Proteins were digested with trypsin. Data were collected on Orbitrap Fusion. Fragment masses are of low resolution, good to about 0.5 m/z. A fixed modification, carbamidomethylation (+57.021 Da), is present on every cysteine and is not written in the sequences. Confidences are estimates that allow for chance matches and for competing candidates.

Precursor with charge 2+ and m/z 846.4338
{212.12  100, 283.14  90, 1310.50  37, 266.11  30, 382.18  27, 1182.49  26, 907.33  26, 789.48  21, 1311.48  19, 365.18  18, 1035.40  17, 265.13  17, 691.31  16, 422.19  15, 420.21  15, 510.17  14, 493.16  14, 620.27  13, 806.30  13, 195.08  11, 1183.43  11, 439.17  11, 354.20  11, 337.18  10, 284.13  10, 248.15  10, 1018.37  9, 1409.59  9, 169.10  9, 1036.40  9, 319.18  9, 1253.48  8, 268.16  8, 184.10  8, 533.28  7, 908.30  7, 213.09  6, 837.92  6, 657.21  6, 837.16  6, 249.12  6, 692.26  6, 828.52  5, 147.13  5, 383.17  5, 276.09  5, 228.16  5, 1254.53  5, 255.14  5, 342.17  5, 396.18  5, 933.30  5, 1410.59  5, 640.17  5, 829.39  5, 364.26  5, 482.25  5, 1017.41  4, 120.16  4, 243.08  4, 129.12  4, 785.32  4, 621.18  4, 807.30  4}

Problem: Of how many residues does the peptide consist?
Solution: 17 residues in total.

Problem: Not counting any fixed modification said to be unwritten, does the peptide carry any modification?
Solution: None to report.

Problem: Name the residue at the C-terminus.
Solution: Residue: lysine (K).

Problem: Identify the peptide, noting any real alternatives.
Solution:
1. NPAVGAFQTDASLTATK (99%)

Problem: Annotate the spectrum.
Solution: 147.13 = y1; 248.15 = y2; 319.18 = y3; 420.21 = y4; 533.28 = y5; 620.27 = y6; 691.31 = y7; 806.30 = y8; 907.33 = y9; 1035.40 = y10; 1182.49 = y11; 1253.48 = y12; 1310.50 = y13; 1409.59 = y14; 789.48 = y16++; 212.12 = b2; 283.14 = b3; 382.18 = b4; 439.17 = b5; 510.17 = b6; 657.21 = b7; 785.32 = b8; 129.12 = y1-H2O; 1017.41 = y10-H2O; 1018.37 = y10-NH3; 195.08 = b2-NH3; 265.13 = b3-H2O; 266.11 = b3-NH3; 365.18 = b4-NH3; 422.19 = b5-NH3; 493.16 = b6-NH3; 640.17 = b7-NH3; 184.10 = a2; 255.14 = a3; 354.20 = a4; 482.25 = a6; 383.17 = b4 iso1; 621.18 = y6 iso1; 692.26 = y7 iso1; 807.30 = y8 iso1; 908.30 = y9 iso1; 1036.40 = y10 iso1; 1183.43 = y11 iso1; 1311.48 = y13 iso1; 1410.59 = y14 iso1

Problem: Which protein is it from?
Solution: LD06557p (mip40, Q7K159, Drosophila melanogaster), residues 152 to 168.

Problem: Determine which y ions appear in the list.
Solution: y1, y2, y3, y4, y5, y6, y7, y8, y9, y10, y11, y12, y13, y14 and y16.